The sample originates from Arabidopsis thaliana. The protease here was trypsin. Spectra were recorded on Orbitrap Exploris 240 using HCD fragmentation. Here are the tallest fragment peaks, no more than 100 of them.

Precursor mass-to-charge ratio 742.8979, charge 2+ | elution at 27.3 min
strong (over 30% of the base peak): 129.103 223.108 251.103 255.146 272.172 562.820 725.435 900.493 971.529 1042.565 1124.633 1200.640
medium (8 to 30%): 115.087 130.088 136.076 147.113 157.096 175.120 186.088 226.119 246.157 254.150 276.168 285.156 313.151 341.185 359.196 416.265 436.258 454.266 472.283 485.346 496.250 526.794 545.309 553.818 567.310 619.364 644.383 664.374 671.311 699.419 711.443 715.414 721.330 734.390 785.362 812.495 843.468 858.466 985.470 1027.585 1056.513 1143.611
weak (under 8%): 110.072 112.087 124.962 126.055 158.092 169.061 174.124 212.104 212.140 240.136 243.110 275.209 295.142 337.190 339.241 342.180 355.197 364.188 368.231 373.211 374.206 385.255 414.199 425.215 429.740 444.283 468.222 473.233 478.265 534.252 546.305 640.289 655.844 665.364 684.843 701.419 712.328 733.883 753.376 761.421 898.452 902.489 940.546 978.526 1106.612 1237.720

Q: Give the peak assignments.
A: y(1) = 175.12 | y(2) = 246.16 | y(4) = 416.27 | y(5) = 545.31 | y(6) = 644.38 | y(7) = 715.41 | y(8) = 843.47 | y(9) = 900.49 | y(10) = 971.53 | y(11) = 1042.57 | y(12) = 1143.61 | y(13) = 1200.64 | b(2) = 157.10 | b(3) = 285.16 | b(4) = 342.18 | y(1)-NH3 = 158.09 | y(14)-H2O^2+ = 655.84 | y(15)-NH3^2+ = 684.84 | b(5)-H2O = 425.22 | b(6)-H2O = 496.25 | a(2) = 129.10 | precursor-H2O^2+ = 733.88 | precursor-NH3^2+ = 734.39 | internal GQG = 243.11 | imm R-NH3 = 112.09

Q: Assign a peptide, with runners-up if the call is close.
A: VGQGTAAGQAVEGIAR
Certainty: 0.99

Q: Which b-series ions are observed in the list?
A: b2, b3 and b4.